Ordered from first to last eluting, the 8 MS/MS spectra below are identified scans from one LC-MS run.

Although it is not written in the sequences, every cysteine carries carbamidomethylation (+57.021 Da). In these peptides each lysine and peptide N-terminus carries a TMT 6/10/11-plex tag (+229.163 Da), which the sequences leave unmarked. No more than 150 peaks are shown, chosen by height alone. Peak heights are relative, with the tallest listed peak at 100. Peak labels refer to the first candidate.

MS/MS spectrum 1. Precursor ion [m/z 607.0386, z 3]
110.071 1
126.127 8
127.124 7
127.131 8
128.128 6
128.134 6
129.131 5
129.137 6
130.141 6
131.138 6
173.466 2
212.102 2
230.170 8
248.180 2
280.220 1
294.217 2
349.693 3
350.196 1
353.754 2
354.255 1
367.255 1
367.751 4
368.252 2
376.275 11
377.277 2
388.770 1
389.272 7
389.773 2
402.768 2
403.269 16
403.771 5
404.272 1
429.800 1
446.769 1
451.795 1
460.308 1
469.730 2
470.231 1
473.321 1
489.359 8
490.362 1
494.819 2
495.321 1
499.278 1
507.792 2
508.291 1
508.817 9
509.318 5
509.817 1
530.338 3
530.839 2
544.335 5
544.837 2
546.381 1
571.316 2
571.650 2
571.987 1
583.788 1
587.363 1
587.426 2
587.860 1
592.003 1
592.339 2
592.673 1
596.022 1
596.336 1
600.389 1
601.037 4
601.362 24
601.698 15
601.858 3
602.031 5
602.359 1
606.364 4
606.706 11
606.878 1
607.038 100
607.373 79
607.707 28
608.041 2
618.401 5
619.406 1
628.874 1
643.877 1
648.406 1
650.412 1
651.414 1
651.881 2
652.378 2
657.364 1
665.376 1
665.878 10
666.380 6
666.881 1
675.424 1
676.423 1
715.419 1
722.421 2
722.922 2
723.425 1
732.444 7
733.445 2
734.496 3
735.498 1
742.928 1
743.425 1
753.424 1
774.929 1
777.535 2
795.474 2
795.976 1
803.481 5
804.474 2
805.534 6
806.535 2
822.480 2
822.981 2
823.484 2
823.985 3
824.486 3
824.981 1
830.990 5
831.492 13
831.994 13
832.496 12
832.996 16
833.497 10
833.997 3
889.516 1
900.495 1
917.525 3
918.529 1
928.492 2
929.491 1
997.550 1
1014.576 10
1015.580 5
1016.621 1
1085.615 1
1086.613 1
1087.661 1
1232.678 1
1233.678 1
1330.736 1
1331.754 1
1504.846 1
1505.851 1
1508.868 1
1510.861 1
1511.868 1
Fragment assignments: 126.127 [reporter], 127.124 [reporter], 127.131 [reporter], 128.128 [reporter], 128.134 [reporter], 129.131 [reporter], 129.137 [reporter], 130.141 [reporter], 131.138 [reporter], 212.102 [internal PN], 230.170 [cleaved tag], 294.217 [b1²⁺], 367.751 [b2²⁺], 368.252 [b2²⁺ iso1], 376.275 [y1], 377.277 [y1 iso1], 403.269 [b3²⁺], 403.771 [b3²⁺ iso1], 404.272 [b3²⁺ iso2], 451.795 [b4²⁺], 489.359 [y2], 490.362 [y2 iso1], 499.278 [y7-NH3²⁺], 507.792 [y7²⁺], 508.291 [y7²⁺ iso1], 508.817 [b5²⁺], 509.318 [b5²⁺ iso1], 509.817 [b5²⁺ iso2], 544.335 [b6²⁺], 544.837 [b6²⁺ iso1], 587.426 [b1], 600.389 [y3-H2O], 601.037 [precursor-H2O³⁺], 601.362 [b7²⁺], 601.858 [b7²⁺ iso1], 602.359 [b7²⁺ iso2], 607.038 [precursor³⁺], 607.373 [precursor³⁺ iso1], 607.707 [precursor³⁺ iso2], 608.041 [precursor³⁺ iso3], 618.401 [y3], 619.406 [y3 iso1], 657.364 [b8-NH3²⁺], 665.878 [b8²⁺], 666.380 [b8²⁺ iso1], 666.881 [b8²⁺ iso2], 715.419 [y4-NH3], 722.421 [b9²⁺], 722.922 [b9²⁺ iso1], 723.425 [b9²⁺ iso2], 732.444 [y4], 733.445 [y4 iso1], 734.496 [b2], 735.498 [b2 iso1], 777.535 [a3], 803.481 [y5], 805.534 [b3], 806.535 [b3 iso1], 900.495 [y6-NH3], 917.525 [y6], 918.529 [y6 iso1], 997.550 [y7-NH3], 1014.576 [y7], 1015.580 [y7 iso1], 1016.621 [b5], 1085.615 [y8], 1086.613 [y8 iso1], 1087.661 [b6], 1232.678 [y9], 1233.678 [y9 iso1]
Match: KFAPNANEIK
Probability: 99%
Next best: none close

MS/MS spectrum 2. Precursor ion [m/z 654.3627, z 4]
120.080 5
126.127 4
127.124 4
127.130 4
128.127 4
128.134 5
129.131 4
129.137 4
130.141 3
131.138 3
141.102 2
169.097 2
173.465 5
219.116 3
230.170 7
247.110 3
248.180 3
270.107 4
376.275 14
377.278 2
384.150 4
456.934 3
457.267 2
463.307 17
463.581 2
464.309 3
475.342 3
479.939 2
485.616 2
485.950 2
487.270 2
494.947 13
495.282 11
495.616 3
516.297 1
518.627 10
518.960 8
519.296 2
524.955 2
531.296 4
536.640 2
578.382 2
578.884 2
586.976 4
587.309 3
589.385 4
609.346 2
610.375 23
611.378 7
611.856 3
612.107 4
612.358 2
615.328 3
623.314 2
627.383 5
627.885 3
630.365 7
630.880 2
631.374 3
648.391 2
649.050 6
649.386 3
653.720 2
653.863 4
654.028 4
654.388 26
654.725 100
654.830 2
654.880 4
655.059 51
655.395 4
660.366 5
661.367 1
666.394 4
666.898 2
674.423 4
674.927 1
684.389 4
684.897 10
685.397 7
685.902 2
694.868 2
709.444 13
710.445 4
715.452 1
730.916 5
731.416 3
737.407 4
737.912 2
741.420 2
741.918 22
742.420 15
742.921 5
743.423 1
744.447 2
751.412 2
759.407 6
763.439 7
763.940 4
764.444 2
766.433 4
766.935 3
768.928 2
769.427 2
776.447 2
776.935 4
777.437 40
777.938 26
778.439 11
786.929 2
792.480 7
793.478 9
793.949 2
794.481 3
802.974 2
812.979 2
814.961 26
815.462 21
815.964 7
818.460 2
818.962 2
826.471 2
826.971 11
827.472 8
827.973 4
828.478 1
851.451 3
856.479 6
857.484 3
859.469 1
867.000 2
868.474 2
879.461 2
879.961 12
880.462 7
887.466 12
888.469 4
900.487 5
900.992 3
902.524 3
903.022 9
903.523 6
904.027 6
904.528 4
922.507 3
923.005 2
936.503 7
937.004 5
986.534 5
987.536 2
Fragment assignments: 126.127 [reporter], 127.124 [reporter], 127.130 [reporter], 128.127 [reporter], 128.134 [reporter], 129.131 [reporter], 129.137 [reporter], 130.141 [reporter], 131.138 [reporter], 230.170 [cleaved tag], 531.296 [b3], 630.365 [b4], 630.880 [y10²⁺], 631.374 [b4 iso1], 660.366 [y6], 661.367 [y6 iso1], 666.394 [y11²⁺], 666.898 [y11²⁺ iso1], 730.916 [y12²⁺], 731.416 [a5], 759.407 [b5], 766.433 [y13²⁺], 766.935 [y13²⁺ iso1], 814.961 [y14²⁺], 815.462 [y14²⁺ iso1], 815.964 [y14²⁺ iso2], 859.469 [a6], 887.466 [b6], 888.469 [b6 iso1], 986.534 [b7], 987.536 [b7 iso1]
Match: TEAVEQVPAEAAATKPSTLSR
Probability: 99%
Next best: none close

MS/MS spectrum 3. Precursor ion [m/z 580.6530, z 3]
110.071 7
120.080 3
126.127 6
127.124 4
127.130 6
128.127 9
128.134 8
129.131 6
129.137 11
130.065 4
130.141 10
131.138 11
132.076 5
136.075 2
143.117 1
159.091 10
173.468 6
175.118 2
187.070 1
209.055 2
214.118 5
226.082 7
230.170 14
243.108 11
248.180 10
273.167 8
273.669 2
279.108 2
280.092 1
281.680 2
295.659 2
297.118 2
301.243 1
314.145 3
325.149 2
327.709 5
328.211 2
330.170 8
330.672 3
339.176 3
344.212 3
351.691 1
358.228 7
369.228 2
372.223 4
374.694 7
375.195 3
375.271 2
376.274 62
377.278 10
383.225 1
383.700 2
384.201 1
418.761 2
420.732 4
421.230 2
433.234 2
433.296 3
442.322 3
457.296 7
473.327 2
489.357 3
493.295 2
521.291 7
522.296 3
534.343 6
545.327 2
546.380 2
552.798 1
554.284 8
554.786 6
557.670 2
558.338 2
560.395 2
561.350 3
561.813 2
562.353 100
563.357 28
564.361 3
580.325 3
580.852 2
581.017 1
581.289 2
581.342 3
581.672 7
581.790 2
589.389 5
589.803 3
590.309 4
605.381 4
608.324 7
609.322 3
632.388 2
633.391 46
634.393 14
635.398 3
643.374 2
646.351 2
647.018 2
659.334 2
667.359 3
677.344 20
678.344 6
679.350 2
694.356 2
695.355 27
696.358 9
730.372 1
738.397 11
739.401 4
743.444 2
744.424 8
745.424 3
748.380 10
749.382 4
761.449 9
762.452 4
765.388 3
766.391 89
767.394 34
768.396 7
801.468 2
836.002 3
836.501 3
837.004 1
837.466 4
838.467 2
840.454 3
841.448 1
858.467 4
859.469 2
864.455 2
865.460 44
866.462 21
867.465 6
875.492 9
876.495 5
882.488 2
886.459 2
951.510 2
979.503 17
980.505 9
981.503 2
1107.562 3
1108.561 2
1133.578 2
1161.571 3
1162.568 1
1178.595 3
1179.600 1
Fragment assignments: 126.127 [reporter], 127.124 [reporter], 127.130 [reporter], 128.127 [reporter], 128.134 [reporter], 129.131 [reporter], 129.137 [reporter], 130.141 [reporter], 131.138 [reporter], 136.075 [immonium Y], 159.091 [immonium W], 214.118 [internal VN], 230.170 [cleaved tag], 243.108 [internal NQ], 273.167 [y2-NH3²⁺], 273.669 [y2-NH3²⁺ iso1], 281.680 [y2²⁺], 314.145 [internal NQA], 358.228 [b1], 376.274 [y1], 377.278 [y1 iso1], 493.295 [a2], 521.291 [b2], 522.296 [b2 iso1], 545.327 [y2-NH3], 562.353 [y2], 563.357 [y2 iso1], 564.361 [y2 iso2], 590.309 [b3-H2O], 608.324 [b3], 609.322 [b3 iso1], 633.391 [y3], 634.393 [y3 iso1], 635.398 [y3 iso2], 667.359 [a4], 677.344 [b4-H2O], 678.344 [b4-H2O iso1], 679.350 [b4-H2O iso2], 695.355 [b4], 696.358 [b4 iso1], 738.397 [a5], 739.401 [a5 iso1], 743.444 [y4-H2O], 744.424 [y4-NH3], 745.424 [y4-NH3 iso1], 748.380 [b5-H2O], 749.382 [b5-H2O iso1], 761.449 [y4], 762.452 [y4 iso1], 766.391 [b5], 767.394 [b5 iso1], 768.396 [b5 iso2], 837.466 [a6], 838.467 [a6 iso1], 858.467 [y5-NH3], 859.469 [y5-NH3 iso1], 865.460 [b6], 866.462 [b6 iso1], 867.465 [b6 iso2], 875.492 [y5], 876.495 [y5 iso1], 951.510 [a7], 979.503 [b7], 980.505 [b7 iso1], 981.503 [b7 iso2], 1107.562 [b8], 1108.561 [b8 iso1], 1161.571 [b9-NH3], 1162.568 [b9-NH3 iso1], 1178.595 [b9], 1179.600 [b9 iso1]
Match: QYSSAVNQAWK
Probability: 99%
Next best: none close

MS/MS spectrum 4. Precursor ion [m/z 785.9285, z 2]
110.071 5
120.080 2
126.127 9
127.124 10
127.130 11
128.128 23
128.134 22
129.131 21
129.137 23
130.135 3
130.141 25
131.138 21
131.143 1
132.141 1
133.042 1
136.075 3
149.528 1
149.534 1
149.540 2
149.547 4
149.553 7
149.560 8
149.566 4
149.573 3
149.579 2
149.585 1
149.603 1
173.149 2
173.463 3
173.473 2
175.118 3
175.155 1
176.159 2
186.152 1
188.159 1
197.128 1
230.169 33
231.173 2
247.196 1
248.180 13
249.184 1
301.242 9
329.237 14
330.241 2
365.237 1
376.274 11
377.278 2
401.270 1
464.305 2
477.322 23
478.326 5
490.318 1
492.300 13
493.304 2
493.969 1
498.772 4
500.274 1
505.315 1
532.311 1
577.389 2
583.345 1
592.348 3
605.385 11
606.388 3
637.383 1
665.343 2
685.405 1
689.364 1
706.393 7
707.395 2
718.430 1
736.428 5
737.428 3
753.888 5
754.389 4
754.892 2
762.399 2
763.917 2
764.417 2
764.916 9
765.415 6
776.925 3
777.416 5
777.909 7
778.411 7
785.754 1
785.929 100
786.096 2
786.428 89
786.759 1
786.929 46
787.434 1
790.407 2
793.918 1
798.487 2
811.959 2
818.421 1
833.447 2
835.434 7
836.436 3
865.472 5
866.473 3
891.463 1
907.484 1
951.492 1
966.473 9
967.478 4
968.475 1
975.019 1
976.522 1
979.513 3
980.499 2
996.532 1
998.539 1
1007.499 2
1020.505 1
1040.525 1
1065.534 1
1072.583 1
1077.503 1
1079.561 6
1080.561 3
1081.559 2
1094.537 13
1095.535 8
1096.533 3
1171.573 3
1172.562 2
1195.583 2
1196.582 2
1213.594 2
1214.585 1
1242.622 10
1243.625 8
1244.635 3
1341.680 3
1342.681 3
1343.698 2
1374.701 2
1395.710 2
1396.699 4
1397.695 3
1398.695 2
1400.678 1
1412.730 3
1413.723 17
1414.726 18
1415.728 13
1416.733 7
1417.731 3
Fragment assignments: 126.127 [reporter], 127.124 [reporter], 127.130 [reporter], 128.128 [reporter], 128.134 [reporter], 129.131 [reporter], 129.137 [reporter], 130.135 [reporter], 130.141 [reporter], 131.138 [reporter], 131.143 [reporter], 132.141 [reporter iso1], 136.075 [immonium Y], 230.169 [cleaved tag], 231.173 [cleaved tag iso1], 301.242 [a1], 329.237 [b1], 330.241 [b1 iso1], 376.274 [y1], 377.278 [y1 iso1], 464.305 [a2], 477.322 [y2], 478.326 [y2 iso1], 492.300 [b2], 493.304 [b2 iso1], 577.389 [a3], 592.348 [y3], 605.385 [b3], 606.388 [b3 iso1], 689.364 [y4-NH3], 706.393 [y4], 707.395 [y4 iso1], 736.428 [b4], 737.428 [b4 iso1], 776.925 [precursor-H2O²⁺], 777.416 [precursor-NH3²⁺], 785.929 [precursor²⁺], 786.428 [precursor²⁺ iso1], 786.929 [precursor²⁺ iso2], 787.434 [precursor²⁺ iso3], 835.434 [y5], 836.436 [y5 iso1], 865.472 [b5], 866.473 [b5 iso1], 966.473 [y6], 967.478 [y6 iso1], 968.475 [y6 iso2], 979.513 [b6], 1077.503 [b7-NH3], 1079.561 [y7], 1080.561 [y7 iso1], 1081.559 [y7 iso2], 1094.537 [b7], 1095.535 [b7 iso1], 1096.533 [b7 iso2], 1195.583 [b8], 1196.582 [b8 iso1], 1242.622 [y8], 1243.625 [y8 iso1], 1244.635 [y8 iso2]
Match: VYLMENDTK
Probability: 99%
Next best: none close

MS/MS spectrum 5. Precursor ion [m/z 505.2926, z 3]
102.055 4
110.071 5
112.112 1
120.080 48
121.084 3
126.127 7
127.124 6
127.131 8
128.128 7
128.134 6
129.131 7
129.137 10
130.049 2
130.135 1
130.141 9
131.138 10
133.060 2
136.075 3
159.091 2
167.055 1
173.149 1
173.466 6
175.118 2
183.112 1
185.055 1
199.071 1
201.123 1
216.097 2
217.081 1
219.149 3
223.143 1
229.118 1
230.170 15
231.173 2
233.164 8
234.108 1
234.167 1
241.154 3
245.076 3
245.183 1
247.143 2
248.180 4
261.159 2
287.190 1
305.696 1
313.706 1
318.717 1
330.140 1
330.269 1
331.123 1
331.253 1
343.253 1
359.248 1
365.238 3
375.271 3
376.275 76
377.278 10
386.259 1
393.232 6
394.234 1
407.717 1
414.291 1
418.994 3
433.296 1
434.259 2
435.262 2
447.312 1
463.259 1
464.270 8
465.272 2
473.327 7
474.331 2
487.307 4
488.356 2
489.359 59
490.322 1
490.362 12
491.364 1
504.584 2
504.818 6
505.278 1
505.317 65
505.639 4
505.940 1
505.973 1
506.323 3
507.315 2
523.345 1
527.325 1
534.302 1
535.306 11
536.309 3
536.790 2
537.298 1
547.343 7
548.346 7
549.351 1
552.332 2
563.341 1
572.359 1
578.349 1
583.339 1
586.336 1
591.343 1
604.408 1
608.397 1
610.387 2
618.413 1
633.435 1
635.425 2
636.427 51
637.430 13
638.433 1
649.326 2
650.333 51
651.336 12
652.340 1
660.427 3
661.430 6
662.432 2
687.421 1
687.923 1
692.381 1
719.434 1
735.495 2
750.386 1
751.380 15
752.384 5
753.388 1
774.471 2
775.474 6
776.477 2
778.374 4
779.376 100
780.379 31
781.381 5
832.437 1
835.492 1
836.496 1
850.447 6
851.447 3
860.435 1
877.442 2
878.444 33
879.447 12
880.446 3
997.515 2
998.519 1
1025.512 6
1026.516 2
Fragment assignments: 102.055 [immonium E], 120.080 [immonium F], 121.084 [immonium F iso1], 126.127 [reporter], 127.124 [reporter], 127.131 [reporter], 128.128 [reporter], 128.134 [reporter], 129.131 [reporter], 129.137 [reporter], 130.135 [reporter], 130.141 [reporter], 131.138 [reporter], 136.075 [immonium Y], 201.123 [internal EV-CO], 217.081 [internal DE-CO], 219.149 [internal VF-CO], 229.118 [internal EV], 230.170 [cleaved tag], 231.173 [cleaved tag iso1], 233.164 [internal FL-CO], 234.167 [internal FL-CO iso1], 245.076 [internal DE], 245.183 [y2²⁺], 247.143 [internal VF], 261.159 [internal FL], 318.717 [y3²⁺], 359.248 [y1-NH3], 365.238 [a1], 376.275 [y1], 377.278 [y1 iso1], 393.232 [b1], 394.234 [b1 iso1], 464.270 [b2], 465.272 [b2 iso1], 489.359 [y2], 490.362 [y2 iso1], 491.364 [y2 iso2], 507.315 [a3], 535.306 [b3], 536.309 [b3 iso1], 618.413 [y3-H2O], 636.427 [y3], 637.430 [y3 iso1], 638.433 [y3 iso2], 650.333 [b4], 651.336 [b4 iso1], 652.340 [b4 iso2], 735.495 [y4], 751.380 [a5], 752.384 [a5 iso1], 753.388 [a5 iso2], 779.376 [b5], 780.379 [b5 iso1], 781.381 [b5 iso2], 850.447 [a6], 851.447 [a6 iso1], 860.435 [b6-H2O], 878.444 [b6], 879.447 [b6 iso1], 880.446 [b6 iso2], 997.515 [a7], 998.519 [a7 iso1], 1025.512 [b7], 1026.516 [b7 iso1]
Match: YAADEVFLK
Probability: 99%
Next best: none close

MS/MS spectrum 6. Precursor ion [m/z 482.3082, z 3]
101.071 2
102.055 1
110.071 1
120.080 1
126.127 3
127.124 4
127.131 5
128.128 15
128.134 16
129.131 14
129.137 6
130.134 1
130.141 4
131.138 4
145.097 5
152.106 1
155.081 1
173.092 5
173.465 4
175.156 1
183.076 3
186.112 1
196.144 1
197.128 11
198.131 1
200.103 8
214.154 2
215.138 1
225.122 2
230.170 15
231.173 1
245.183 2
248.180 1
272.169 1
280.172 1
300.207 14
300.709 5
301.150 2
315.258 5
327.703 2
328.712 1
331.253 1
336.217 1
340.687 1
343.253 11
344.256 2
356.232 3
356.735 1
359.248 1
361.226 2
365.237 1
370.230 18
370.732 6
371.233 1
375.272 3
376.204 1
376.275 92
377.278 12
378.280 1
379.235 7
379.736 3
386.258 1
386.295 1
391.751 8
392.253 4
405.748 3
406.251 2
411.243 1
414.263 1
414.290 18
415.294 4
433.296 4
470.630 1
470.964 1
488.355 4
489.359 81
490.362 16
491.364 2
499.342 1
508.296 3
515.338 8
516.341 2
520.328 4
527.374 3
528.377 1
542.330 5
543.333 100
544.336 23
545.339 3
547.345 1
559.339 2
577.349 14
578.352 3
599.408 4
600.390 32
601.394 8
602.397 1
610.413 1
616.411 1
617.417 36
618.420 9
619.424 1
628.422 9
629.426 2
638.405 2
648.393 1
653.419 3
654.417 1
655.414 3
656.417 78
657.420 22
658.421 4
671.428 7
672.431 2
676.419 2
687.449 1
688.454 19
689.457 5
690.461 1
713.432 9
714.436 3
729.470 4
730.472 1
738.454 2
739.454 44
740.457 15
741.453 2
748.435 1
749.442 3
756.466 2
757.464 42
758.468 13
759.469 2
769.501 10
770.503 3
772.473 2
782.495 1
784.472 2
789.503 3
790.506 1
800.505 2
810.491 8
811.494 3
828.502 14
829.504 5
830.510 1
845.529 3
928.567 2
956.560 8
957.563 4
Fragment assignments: 101.071 [immonium Q], 102.055 [immonium E], 126.127 [reporter], 127.124 [reporter], 127.131 [reporter], 128.128 [reporter], 128.134 [reporter], 129.131 [reporter], 129.137 [reporter], 130.134 [reporter], 130.141 [reporter], 131.138 [reporter], 145.097 [internal TA-CO], 155.081 [internal TA-H2O], 173.092 [internal TA], 197.128 [internal LT-H2O], 198.131 [internal LT-H2O iso1], 200.103 [internal AQ], 215.138 [internal LT], 230.170 [cleaved tag], 231.173 [cleaved tag iso1], 245.183 [y2²⁺], 301.150 [internal TAQ], 315.258 [a1], 336.217 [y4-NH3²⁺], 343.253 [b1], 344.256 [b1 iso1], 359.248 [y1-NH3], 376.275 [y1], 377.278 [y1 iso1], 378.280 [y1 iso2], 386.295 [a2], 414.290 [b2], 415.294 [b2 iso1], 489.359 [y2], 490.362 [y2 iso1], 491.364 [y2 iso2], 515.338 [a3], 516.341 [a3 iso1], 543.333 [b3], 544.336 [b3 iso1], 545.339 [b3 iso2], 599.408 [y3-H2O], 600.390 [y3-NH3], 601.394 [y3-NH3 iso1], 602.397 [y3-NH3 iso2], 617.417 [y3], 618.420 [y3 iso1], 619.424 [y3 iso2], 628.422 [a4], 629.426 [a4 iso1], 638.405 [b4-H2O], 656.417 [b4], 657.420 [b4 iso1], 658.421 [b4 iso2], 671.428 [y4-NH3], 672.431 [y4-NH3 iso1], 688.454 [y4], 689.457 [y4 iso1], 690.461 [y4 iso2], 729.470 [a5], 730.472 [a5 iso1], 739.454 [b5-H2O], 740.457 [b5-H2O iso1], 757.464 [b5], 758.468 [b5 iso1], 759.469 [b5 iso2], 772.473 [y5-NH3], 789.503 [y5], 790.506 [y5 iso1], 800.505 [a6], 810.491 [b6-H2O], 811.494 [b6-H2O iso1], 828.502 [b6], 829.504 [b6 iso1], 830.510 [b6 iso2], 928.567 [a7], 956.560 [b7], 957.563 [b7 iso1]
Match: IAELTAQLK
Probability: 99%
Next best: none close

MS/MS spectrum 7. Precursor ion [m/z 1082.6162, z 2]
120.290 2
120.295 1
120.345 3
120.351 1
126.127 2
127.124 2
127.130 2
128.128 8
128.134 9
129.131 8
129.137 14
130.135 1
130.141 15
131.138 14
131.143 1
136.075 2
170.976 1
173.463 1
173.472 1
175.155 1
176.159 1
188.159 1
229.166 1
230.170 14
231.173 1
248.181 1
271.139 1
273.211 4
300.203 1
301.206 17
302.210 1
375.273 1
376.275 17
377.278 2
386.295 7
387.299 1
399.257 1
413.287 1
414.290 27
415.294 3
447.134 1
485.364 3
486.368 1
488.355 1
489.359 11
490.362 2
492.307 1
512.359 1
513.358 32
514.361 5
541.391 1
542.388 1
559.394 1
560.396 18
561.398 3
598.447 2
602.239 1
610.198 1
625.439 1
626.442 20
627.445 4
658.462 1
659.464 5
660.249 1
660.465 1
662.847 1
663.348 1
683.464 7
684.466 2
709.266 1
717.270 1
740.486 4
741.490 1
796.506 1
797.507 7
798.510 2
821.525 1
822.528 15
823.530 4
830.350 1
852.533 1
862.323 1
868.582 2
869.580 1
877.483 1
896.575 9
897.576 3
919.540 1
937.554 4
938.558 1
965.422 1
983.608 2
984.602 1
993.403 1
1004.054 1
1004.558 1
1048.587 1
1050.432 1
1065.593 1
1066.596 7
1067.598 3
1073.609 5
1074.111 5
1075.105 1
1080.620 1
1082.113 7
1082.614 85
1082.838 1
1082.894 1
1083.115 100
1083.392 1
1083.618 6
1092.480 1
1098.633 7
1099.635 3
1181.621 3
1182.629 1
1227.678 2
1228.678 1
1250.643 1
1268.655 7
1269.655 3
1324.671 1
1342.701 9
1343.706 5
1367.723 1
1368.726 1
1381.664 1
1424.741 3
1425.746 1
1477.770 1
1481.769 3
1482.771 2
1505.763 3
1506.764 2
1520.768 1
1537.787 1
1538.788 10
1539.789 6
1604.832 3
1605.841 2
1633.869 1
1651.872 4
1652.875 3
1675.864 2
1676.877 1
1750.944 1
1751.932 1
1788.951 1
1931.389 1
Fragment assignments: 126.127 [reporter], 127.124 [reporter], 127.130 [reporter], 128.128 [reporter], 128.134 [reporter], 129.131 [reporter], 129.137 [reporter], 130.135 [reporter], 130.141 [reporter], 131.138 [reporter], 131.143 [reporter], 136.075 [immonium Y], 230.170 [cleaved tag], 231.173 [cleaved tag iso1], 271.139 [internal GGGV], 273.211 [a1], 301.206 [b1], 302.210 [b1 iso1], 376.275 [y1], 377.278 [y1 iso1], 386.295 [a2], 387.299 [a2 iso1], 414.290 [b2], 415.294 [b2 iso1], 447.134 [internal SDED], 485.364 [a3], 486.368 [a3 iso1], 489.359 [y2], 490.362 [y2 iso1], 513.358 [b3], 514.361 [b3 iso1], 542.388 [y3-H2O], 560.396 [y3], 561.398 [y3 iso1], 598.447 [a4], 626.442 [b4], 627.445 [b4 iso1], 659.464 [y4], 660.465 [y4 iso1], 683.464 [b5], 684.466 [b5 iso1], 740.486 [b6], 741.490 [b6 iso1], 797.507 [b7], 798.510 [b7 iso1], 822.528 [y5], 823.530 [y5 iso1], 868.582 [a8], 869.580 [a8 iso1], 896.575 [b8], 897.576 [b8 iso1], 919.540 [y6-H2O], 937.554 [y6], 938.558 [y6 iso1], 983.608 [b9], 1048.587 [y7-H2O], 1066.596 [y7], 1067.598 [y7 iso1], 1073.609 [precursor-H2O²⁺], 1074.111 [precursor-H2O²⁺ iso1], 1080.620 [b10-H2O], 1082.614 [precursor²⁺], 1083.115 [precursor²⁺ iso1], 1083.618 [precursor²⁺ iso2], 1098.633 [b10], 1099.635 [b10 iso1], 1181.621 [y8], 1182.629 [y8 iso1], 1227.678 [b11], 1228.678 [b11 iso1], 1250.643 [y9-H2O], 1268.655 [y9], 1269.655 [y9 iso1], 1342.701 [b12], 1343.706 [b12 iso1], 1367.723 [y10], 1368.726 [y10 iso1], 1424.741 [y11], 1425.746 [y11 iso1], 1477.770 [a13], 1481.769 [y12], 1482.771 [y12 iso1], 1505.763 [b13], 1506.764 [b13 iso1], 1520.768 [y13-H2O], 1538.788 [y13], 1539.789 [y13 iso1], 1604.832 [b14], 1605.841 [b14 iso1], 1633.869 [y14-H2O], 1651.872 [y14], 1652.875 [y14 iso1], 1675.864 [b15], 1676.877 [b15 iso1], 1750.944 [y15], 1788.951 [b16]
Match: AIVLGGGVSDEDYVALK
Probability: 99%
Next best: none close

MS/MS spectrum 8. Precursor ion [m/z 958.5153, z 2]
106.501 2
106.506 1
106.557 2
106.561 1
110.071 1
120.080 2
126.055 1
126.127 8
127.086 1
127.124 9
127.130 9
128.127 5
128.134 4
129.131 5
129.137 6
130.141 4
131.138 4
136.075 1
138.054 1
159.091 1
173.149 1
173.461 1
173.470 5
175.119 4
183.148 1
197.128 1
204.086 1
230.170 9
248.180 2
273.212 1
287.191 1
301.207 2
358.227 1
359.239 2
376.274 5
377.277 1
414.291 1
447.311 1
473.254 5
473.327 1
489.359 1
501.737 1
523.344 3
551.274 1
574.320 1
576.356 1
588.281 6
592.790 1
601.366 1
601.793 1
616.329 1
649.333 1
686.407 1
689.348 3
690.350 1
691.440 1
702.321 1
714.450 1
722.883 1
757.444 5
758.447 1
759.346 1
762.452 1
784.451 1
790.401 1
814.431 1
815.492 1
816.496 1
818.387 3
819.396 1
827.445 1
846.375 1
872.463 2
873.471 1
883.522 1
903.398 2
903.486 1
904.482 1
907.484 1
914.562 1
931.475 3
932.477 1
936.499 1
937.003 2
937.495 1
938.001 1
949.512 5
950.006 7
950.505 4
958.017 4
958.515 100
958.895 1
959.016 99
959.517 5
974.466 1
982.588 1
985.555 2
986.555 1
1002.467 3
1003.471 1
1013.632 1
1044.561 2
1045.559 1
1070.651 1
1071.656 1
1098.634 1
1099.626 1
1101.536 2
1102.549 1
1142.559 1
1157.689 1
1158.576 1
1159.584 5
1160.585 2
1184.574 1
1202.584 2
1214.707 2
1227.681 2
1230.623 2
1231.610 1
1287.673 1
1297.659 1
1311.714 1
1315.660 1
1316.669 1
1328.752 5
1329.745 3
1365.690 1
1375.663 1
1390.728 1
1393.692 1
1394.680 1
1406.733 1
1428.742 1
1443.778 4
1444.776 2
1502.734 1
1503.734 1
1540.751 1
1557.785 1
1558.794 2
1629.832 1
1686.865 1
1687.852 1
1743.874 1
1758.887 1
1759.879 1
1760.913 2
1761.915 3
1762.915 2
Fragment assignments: 120.080 [immonium F], 126.127 [reporter], 127.124 [reporter], 127.130 [reporter], 128.127 [reporter], 128.134 [reporter], 129.131 [reporter], 129.137 [reporter], 130.141 [reporter], 131.138 [reporter], 136.075 [immonium Y], 230.170 [cleaved tag], 273.212 [a1], 301.207 [b1], 376.274 [y1], 377.277 [y1 iso1], 414.291 [b2], 523.344 [y2], 574.320 [b3], 686.407 [y3], 689.348 [b4], 690.350 [b4 iso1], 757.444 [y4], 758.447 [y4 iso1], 790.401 [a5], 818.387 [b5], 819.396 [b5 iso1], 872.463 [y5], 873.471 [y5 iso1], 903.486 [a6], 904.482 [a6 iso1], 931.475 [b6], 932.477 [b6 iso1], 949.512 [precursor-H2O²⁺], 950.006 [precursor-NH3²⁺], 950.505 [precursor-NH3²⁺ iso1], 958.515 [precursor²⁺], 959.016 [precursor²⁺ iso1], 959.517 [precursor²⁺ iso2], 985.555 [y6], 986.555 [y6 iso1], 1044.561 [b7], 1045.559 [b7 iso1], 1098.634 [y7], 1159.584 [b8], 1160.585 [b8 iso1], 1227.681 [y8], 1230.623 [b9], 1365.690 [a10], 1375.663 [b10-H2O], 1393.692 [b10], 1502.734 [y10], 1503.734 [y10 iso1], 1540.751 [b11]
Match: ALCDELIDAYFK
Probability: 99%
Next best: none close

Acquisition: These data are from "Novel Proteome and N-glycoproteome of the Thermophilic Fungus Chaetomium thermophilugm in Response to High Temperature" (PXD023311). The analysed material came from Thermochaetoides thermophila. Sample details: strain: CGMCC 3.17990; material: mycelium; medium: CCM medium; time: 3 days growth; temperature: 30, 50 and 55 °C mixed in one TMT set; fraction: 17. The sample was digested using trypsin. Mass spectrometer: Q Exactive Plus. Fragmentation method: HCD.